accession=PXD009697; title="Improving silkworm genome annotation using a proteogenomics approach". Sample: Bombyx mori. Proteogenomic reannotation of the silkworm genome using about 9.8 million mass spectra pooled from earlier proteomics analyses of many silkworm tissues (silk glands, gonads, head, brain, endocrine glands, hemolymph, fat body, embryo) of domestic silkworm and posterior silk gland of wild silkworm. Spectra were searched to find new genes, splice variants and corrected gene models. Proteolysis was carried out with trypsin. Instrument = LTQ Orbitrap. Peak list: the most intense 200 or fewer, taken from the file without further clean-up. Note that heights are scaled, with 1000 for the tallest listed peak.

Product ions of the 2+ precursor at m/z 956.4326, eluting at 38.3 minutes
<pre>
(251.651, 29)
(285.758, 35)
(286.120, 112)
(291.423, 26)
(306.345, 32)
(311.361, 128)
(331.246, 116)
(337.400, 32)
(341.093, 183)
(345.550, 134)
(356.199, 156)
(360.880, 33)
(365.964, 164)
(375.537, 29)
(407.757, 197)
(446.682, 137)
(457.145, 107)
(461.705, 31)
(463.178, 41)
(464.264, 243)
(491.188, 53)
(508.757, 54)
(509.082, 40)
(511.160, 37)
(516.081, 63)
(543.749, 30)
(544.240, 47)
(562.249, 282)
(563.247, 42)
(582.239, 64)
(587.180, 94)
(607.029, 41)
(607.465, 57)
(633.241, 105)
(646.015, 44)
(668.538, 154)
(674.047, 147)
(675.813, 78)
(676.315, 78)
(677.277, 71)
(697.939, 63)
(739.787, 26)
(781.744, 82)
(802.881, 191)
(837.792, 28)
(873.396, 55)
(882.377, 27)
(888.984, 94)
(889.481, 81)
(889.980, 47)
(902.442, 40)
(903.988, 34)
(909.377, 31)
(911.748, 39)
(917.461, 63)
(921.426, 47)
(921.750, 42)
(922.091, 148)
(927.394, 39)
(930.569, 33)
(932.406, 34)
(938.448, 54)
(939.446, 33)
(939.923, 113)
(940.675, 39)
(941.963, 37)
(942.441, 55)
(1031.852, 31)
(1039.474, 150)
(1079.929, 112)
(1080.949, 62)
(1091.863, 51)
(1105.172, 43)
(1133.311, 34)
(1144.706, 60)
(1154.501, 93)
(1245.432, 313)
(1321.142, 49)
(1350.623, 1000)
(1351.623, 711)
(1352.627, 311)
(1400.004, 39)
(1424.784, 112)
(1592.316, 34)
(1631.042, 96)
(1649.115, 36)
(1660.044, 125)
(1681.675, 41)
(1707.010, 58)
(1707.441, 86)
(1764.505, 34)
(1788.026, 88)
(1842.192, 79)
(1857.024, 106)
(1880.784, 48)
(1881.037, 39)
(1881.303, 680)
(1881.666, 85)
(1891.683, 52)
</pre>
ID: Q(deam)ADFVPVDPEDM(ox)YVAAK, uncertain, 45%
Observed mass: 1910.851 Da
Fragment annotation:
- y12, 1350.623
- y12 isotope, 1351.623
- y12 2nd isotope, 1352.627
- b5, 562.249
- y9, 1039.474
- y10, 1154.501
- y12^2 isotope, 676.315
- y12^2, 675.813
- b8, 873.396
- b5-H2O, 544.240
- b5 isotope, 563.247
- b4, 463.178